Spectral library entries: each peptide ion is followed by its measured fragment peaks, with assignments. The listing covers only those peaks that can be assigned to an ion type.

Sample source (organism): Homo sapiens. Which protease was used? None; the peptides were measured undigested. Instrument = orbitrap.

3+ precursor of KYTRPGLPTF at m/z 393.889
84.081;25 K-NH3 immonium
86.097;14 L/I immonium
120.081;100 F immonium
136.076;38 Y immonium
155.081;3 internal-PG
166.086;34 y1
171.113;4 internal-GL
199.108;2 internal-PT
268.167;2 internal-PGL
343.684;2 b6-NH3²⁺
352.199;2 b6²⁺
549.319;2 b4
646.370;2 b5
787.433;4 y7
788.479;28 a7
799.440;11 b7-NH3
816.469;38 b7
913.526;6 b8
996.562;2 b9-H2O
Chance of being right: 0.99